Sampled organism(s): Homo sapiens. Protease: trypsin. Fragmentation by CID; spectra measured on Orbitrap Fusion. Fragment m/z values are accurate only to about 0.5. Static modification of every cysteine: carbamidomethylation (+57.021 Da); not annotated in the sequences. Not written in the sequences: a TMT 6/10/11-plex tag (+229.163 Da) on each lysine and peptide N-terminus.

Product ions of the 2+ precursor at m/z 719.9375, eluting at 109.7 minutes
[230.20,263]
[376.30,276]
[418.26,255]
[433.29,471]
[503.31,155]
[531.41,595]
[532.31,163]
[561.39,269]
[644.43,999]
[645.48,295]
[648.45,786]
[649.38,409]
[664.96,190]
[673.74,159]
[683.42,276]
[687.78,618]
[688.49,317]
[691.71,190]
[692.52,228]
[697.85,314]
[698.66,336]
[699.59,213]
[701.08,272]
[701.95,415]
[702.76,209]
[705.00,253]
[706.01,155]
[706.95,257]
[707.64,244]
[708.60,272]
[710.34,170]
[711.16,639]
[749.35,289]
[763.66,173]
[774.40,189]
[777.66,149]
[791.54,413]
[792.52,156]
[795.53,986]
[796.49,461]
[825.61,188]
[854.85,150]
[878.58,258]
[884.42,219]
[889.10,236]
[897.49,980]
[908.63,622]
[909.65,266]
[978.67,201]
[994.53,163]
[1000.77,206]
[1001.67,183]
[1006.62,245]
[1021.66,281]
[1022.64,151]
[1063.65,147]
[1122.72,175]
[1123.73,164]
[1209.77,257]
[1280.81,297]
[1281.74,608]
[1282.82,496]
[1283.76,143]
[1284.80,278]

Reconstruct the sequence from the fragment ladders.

Charge 2+ and m/z 719.9375 put the neutral mass of the precursor at 1437.860 Da.

Reading the y ions from the C-terminus, with water plus a proton (19.018) as the start:
y1 376.30: +357.28 = K(+229.16)
y2 433.29: +56.99 = G
y3 561.39: +128.10 = Q
y4 648.45: +87.06 = S
y5 795.53: +147.08 = F
y6 908.63: +113.10 = L/I
y7 1021.66: +113.03 = L/I
y8 1122.72: +101.06 = T
Between the last y ion and the whole peptide (MH+): 316.15 = S with the terminal +229.16

The b ladder begins at 1.007 (a proton) and is read from the N-terminus:
b2 418.26: +417.25 = possibly G + M, or S + T, after taking off the terminal +229.16
b3 531.41: +113.15 = L/I
b4 644.43: +113.02 = L/I
b5 791.54: +147.11 = F
b6 878.58: +87.04 = S
b7 1006.62: +128.04 = Q
b8 1063.65: +57.03 = G
Going from the last b ion to the whole peptide (MH+ minus water): 357.21 = K(+229.16)

The matched sequence, STLLFSQGK, has a theoretical mass of 1437.860 Da. Caveat: nothing in these steps tells L from I.

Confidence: secure
Marked peaks:
- y1, 376.30
- b2, 418.26
- y2, 433.29
- a3, 503.31
- b3, 531.41
- b3+i, 532.31
- y3, 561.39
- b4, 644.43
- b4+i, 645.48
- y4, 648.45
- y4+i, 649.38
- p-H2O²⁺, 711.16
- b5, 791.54
- b5+i, 792.52
- y5, 795.53
- y5+i, 796.49
- b6, 878.58
- y6, 908.63
- y6+i, 909.65
- a7, 978.67
- b7, 1006.62
- y7, 1021.66
- y7+i, 1022.64
- b8, 1063.65
- y8, 1122.72